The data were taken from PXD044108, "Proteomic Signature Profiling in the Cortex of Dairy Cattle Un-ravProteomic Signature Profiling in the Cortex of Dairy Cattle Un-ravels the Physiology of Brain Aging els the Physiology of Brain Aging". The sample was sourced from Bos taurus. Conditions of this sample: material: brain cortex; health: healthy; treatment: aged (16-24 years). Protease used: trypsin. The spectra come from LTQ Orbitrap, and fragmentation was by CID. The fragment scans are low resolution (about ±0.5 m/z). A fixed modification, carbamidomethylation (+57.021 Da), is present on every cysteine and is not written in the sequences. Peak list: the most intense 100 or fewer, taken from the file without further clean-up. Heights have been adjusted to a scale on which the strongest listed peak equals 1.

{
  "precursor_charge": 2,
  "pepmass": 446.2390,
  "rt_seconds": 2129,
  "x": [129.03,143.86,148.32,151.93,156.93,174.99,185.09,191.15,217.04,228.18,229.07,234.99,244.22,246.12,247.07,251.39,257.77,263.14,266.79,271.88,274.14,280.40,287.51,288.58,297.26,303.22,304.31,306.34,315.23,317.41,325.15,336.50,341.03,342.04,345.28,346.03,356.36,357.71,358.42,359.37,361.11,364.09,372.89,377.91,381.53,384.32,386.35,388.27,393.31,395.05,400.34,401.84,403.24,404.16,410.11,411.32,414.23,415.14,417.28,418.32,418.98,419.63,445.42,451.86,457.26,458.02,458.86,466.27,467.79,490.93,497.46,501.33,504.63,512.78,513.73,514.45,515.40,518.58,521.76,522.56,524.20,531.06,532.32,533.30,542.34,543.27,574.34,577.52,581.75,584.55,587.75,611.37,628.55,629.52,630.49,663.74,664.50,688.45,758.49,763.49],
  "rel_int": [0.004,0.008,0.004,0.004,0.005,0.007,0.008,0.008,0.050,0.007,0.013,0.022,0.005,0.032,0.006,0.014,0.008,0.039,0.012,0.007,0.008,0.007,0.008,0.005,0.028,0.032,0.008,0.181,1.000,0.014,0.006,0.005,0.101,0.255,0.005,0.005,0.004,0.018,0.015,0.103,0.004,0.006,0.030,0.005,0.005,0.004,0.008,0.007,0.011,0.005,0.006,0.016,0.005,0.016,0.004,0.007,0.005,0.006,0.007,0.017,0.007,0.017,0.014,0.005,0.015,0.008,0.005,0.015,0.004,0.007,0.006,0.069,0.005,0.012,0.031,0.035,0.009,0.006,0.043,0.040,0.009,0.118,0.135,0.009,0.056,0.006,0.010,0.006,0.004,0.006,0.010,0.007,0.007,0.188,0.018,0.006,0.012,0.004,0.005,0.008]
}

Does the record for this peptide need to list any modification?
None.

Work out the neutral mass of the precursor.
Subtract 1.00728 from the m/z and multiply the result by 2: 890.463 Da.

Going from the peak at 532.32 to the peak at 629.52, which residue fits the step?
The separation is 97.20, consistent with proline (P) at residue mass 97.05.

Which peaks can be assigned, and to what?
234.99: a2, 246.12: b2-17, 263.14: b2, 303.22: y2, 306.34: y5-18^2, 315.23: y5^2, 342.04: b3-18, 359.37: b6^2, 372.89: y6^2, 514.45: y4-18, 515.40: y4-18 isotope, 532.32: y4, 533.30: y4 isotope, 629.52: y5, 630.49: y5 isotope

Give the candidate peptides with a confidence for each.
1) FDPQTKR (confidence 99%)

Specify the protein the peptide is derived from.
Interstitial collagenase (MMP1, P28053), residues 447 to 453.